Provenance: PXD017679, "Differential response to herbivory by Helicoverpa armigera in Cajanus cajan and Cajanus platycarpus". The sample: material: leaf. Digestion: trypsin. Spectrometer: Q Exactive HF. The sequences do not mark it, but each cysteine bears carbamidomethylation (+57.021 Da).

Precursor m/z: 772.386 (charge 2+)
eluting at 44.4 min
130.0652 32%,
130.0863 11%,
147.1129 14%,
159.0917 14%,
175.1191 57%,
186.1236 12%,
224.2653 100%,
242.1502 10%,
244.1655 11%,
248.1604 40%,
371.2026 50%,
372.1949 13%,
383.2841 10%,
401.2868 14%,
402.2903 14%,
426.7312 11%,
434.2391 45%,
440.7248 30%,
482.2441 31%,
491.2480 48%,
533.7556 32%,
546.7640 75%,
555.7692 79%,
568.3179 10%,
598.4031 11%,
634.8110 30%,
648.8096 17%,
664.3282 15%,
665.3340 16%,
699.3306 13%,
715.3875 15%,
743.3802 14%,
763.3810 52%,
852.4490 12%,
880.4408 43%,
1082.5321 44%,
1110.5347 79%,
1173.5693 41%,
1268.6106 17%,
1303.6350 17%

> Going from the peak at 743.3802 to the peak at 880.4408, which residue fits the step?
That is a gap of 137.0606, so it matches histidine (H) (residue mass 137.0589).

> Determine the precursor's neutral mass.
1542.757 Da, the result of (m/z minus 1.00728) times 2.

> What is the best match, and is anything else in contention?
VDRPGAFHTEWTK
How sure: 99%

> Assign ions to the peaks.
130.0863 -> y1-NH3 | 147.1129 -> y1 | 159.0917 -> Imm-W | 248.1604 -> y2 | 371.2026 -> b3 | 372.1949 -> b7(2+) | 434.2391 -> y3 | 440.7248 -> b8(2+) | 482.2441 -> b9-H2O(2+) | 491.2480 -> b9(2+) | 546.7640 -> b10-H2O(2+) | 555.7692 -> b10(2+) | 648.8096 -> b11(2+) | 664.3282 -> y5 | 665.3340 -> y11(2+) | 699.3306 -> b12(2+) | 715.3875 -> a7 | 743.3802 -> b7 | 763.3810 -> prec-H2O(2+) | 852.4490 -> a8 | 880.4408 -> b8 | 1082.5321 -> a10 | 1110.5347 -> b10 | 1173.5693 -> y10

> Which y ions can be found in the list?
y1, y2, y3, y5, y10 and y11.